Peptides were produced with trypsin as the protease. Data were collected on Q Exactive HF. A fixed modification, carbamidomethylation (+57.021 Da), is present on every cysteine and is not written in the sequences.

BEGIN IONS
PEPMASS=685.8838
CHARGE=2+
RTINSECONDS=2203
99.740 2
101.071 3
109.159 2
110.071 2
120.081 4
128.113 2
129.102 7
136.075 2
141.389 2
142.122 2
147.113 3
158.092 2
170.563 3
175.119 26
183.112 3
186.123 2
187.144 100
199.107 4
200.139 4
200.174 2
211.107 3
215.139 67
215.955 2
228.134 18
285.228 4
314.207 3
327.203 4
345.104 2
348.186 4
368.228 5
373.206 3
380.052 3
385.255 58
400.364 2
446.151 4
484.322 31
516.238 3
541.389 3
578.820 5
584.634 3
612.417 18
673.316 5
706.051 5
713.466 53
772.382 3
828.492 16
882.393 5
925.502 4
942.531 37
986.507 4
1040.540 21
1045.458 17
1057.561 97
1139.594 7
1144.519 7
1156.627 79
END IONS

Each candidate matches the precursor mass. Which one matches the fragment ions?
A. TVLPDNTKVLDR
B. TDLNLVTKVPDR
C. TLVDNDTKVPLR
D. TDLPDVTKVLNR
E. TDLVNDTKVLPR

Result: C, TLVDNDTKVPLR.

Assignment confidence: 0.99
Identified fragments: {"y1-NH3": 158.092, "y1": 175.119, "a2": 187.144, "b2": 215.139, "b3": 314.207, "internal DND": 345.104, "y3-NH3": 368.228, "y3": 385.255, "internal DNDT": 446.151, "y4": 484.322, "y10²⁺": 578.820, "y5": 612.417, "y6": 713.466, "y7": 828.492, "y8-NH3": 925.502, "y8": 942.531, "b9": 986.507, "y9-NH3": 1040.540, "y9": 1057.561, "y10-NH3": 1139.594, "y10": 1156.627}